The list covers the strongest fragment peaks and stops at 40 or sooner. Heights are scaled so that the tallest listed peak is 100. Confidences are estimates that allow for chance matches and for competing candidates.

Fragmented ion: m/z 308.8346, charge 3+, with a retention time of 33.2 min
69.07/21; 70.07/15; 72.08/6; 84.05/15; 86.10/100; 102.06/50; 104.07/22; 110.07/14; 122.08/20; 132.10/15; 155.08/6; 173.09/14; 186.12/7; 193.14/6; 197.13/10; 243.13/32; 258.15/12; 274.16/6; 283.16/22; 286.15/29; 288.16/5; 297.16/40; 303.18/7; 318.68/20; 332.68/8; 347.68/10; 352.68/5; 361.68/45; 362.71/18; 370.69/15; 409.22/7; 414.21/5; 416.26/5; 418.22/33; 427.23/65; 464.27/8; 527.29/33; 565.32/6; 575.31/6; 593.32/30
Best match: AERLGHEL
Chance of being right: 99%
Could also be: none found
Chemical formula: C39H65N13O13
Bonds covered: 5 of 7
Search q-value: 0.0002
Protein match: Nuclear mitotic apparatus protein 1 (NUMA1, Q14980)
Measured neutral mass: 923.482 Da
Identified fragments: 132.10 is y1, 362.71 is y6++, 427.23 is y7++, 527.29 is b5, 332.68 is b6++, 243.13 is y2-H2O, 418.22 is y7-H2O++, 173.09 is a2, 286.15 is int ER, 464.27 is int RLGH, 84.05 is E-H2O immonium, 86.10 is L/I immonium, 102.06 is E immonium, 110.07 is H immonium

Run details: Organism(s): Homo sapiens. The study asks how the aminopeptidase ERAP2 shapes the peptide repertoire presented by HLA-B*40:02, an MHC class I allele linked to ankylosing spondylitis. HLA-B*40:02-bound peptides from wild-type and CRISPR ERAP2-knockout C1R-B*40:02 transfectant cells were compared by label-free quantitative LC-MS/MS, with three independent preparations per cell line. Experimental condition: strain: HMy2.C1R transfected with HLA-B*40:02; material: B lymphoblastoid cells; extract: HLA class I-bound peptides (W6/32 immunoaffinity, acid elution). Peptides analyzed as is, no protease digest. Instrument and fragmentation method: Q Exactive, HCD.